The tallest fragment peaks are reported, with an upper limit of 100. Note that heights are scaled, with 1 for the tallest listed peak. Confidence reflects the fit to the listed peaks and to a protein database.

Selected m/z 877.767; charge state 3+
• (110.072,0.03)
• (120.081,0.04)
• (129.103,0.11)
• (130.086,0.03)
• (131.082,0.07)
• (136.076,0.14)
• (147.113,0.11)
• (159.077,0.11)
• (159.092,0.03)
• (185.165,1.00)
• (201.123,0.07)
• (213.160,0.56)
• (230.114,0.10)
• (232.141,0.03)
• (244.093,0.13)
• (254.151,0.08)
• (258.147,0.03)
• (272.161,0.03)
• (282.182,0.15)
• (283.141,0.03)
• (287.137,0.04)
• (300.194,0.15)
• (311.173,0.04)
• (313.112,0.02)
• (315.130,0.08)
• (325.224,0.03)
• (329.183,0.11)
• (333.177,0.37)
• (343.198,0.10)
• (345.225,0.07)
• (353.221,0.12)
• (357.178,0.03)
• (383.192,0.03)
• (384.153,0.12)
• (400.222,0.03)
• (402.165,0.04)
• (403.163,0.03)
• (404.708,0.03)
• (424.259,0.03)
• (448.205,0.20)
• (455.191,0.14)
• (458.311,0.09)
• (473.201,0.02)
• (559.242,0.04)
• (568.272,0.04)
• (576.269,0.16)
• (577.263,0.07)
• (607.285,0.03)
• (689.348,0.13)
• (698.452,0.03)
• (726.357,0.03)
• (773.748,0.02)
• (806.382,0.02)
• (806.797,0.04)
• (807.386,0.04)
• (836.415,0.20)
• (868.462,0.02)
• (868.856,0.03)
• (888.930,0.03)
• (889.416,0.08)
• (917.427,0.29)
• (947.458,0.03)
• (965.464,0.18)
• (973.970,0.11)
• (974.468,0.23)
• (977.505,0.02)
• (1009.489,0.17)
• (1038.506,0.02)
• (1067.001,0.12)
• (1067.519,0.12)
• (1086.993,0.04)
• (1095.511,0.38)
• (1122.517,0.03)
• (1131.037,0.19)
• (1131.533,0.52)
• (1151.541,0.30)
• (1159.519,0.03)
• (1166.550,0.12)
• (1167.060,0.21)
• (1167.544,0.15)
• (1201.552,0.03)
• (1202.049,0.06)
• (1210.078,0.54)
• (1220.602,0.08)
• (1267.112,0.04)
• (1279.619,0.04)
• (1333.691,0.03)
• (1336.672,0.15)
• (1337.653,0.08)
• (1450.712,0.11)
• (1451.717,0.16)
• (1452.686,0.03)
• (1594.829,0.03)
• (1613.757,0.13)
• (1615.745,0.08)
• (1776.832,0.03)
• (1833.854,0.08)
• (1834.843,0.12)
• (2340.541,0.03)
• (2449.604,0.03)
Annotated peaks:
m/z 147.113: y1 +K
m/z 333.177: y3 +GE
m/z 448.205: y4 +D
m/z 576.269: y5 +Q
m/z 689.348: y6 +L
m/z 836.415: y7 +F
m/z 965.464: y8 +E
m/z 1151.541: y9 +W
m/z 1279.619: y10 +K
m/z 1336.672: y11 +G
m/z 1450.712: y12 +N
m/z 1613.757: y13 +Y
m/z 807.386: y13++
m/z 1776.832: y14 +Y
m/z 888.930: y14++
m/z 1833.854: y15 +G
m/z 917.427: y15++
m/z 973.970: y16++ +L
m/z 1009.489: y17++ +A
m/z 1067.001: y18++ +D
m/z 1095.511: y19++ +G
m/z 1131.037: y20++ +A
m/z 1166.550: y21++ +A
m/z 1210.078: y22++ +S
m/z 213.160: b2 +VL
m/z 300.194: b3 +S
m/z 129.103: y1-H2O
m/z 130.086: y1-NH3
m/z 258.147: y2-H2O
m/z 559.242: y5-NH3
m/z 947.458: y8-H2O
m/z 1086.993: y19-NH3++
m/z 1122.517: y20-NH3++
m/z 1201.552: y22-NH3++
m/z 282.182: b3-H2O
m/z 353.221: b4-H2O
m/z 424.259: b5-H2O
m/z 185.165: a2
m/z 131.082: int. SA-CO
m/z 159.077: int. SA
m/z 201.123: int. LS
m/z 230.114: int. SAA
m/z 244.093: int. QD
m/z 254.151: int. LSA-H2O
m/z 272.161: int. LSA
m/z 287.137: int. SAAG
m/z 315.130: int. AAGD
m/z 343.198: int. LSAA
m/z 357.178: int. LQD
m/z 120.081: imm F
m/z 136.076: imm Y
m/z 159.092: imm W
m/z 974.468: y16++ isotope
m/z 1167.060: y21++ isotope
m/z 1202.049: y22-NH3++ isotope
m/z 1451.717: y12 isotope
m/z 1834.843: y15 isotope
Candidate sequences:
#1 VLSAAGDALGYYNGKWEFLQDGEK (prob. 99%)
Formula: C120H175N29O38
Monoisotopic mass: 2630.2653 Da
Cleavages seen: 21 of 23

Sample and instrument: Sample from Homo sapiens. The method of fragmentation was HCD.